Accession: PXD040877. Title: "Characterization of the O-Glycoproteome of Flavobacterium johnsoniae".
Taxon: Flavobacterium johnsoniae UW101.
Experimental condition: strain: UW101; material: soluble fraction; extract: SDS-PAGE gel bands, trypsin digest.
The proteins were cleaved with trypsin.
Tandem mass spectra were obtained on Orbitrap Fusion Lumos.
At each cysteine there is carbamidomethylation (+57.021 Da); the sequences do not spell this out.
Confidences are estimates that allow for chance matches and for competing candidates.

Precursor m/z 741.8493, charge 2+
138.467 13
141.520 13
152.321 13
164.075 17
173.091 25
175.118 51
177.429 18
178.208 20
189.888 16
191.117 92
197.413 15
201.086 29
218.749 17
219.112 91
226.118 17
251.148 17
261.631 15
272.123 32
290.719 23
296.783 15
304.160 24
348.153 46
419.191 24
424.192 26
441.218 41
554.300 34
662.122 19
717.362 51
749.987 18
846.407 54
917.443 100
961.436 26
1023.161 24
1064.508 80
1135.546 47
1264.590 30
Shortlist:
#1 FAEAFAEYLHER 99%
Formula: C69H95N17O20
Calculated monoisotopic mass: 1481.6939 Da
Mass error: -6.7 ppm
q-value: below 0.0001
Protein's organism: Flavobacterium johnsoniae
Peak identities: [(173.091, "int. AE-CO"), (175.118, "y1+"), (191.117, "a2+"), (201.086, "int. AE"), (219.112, "b2+"), (251.148, "int. LH"), (272.123, "int. AEA"), (304.160, "y2+"), (348.153, "b3+"), (419.191, "b4+"), (424.192, "y3-NH3+"), (441.218, "y3+"), (554.300, "y4+"), (717.362, "y5+"), (846.407, "y6+"), (917.443, "y7+"), (1064.508, "y8+"), (1135.546, "y9+"), (1264.590, "y10+")]